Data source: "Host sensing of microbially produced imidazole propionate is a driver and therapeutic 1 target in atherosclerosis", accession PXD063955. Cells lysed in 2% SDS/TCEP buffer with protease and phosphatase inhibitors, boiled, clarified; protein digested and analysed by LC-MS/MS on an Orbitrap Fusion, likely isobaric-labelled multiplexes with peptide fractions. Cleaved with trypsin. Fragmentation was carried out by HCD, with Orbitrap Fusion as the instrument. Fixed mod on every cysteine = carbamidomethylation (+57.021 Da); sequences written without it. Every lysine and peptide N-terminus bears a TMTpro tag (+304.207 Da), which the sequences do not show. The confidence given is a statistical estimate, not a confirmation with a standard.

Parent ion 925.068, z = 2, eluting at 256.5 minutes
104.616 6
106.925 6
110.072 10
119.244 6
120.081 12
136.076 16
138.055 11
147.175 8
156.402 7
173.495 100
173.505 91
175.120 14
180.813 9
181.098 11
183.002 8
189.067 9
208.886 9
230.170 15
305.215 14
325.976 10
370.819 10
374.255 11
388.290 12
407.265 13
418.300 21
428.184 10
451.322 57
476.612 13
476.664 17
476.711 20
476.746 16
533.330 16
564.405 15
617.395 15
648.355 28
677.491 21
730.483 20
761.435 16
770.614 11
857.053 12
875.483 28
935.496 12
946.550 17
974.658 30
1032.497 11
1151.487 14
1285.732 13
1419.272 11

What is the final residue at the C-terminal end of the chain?
Lysine (K).

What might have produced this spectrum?
LDDINPTVLIK 99%

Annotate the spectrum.
451.322 -> y(1) | 974.658 -> y(6) | 648.355 -> b(3) | 875.483 -> b(5) | 418.300 -> b(1) | 677.491 -> y(3) | 761.435 -> b(4) | 533.330 -> b(2) | 564.405 -> y(2) | 305.215 -> cleaved tag | 1285.732 -> b(9)

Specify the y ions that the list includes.
y1, y2, y3 and y6.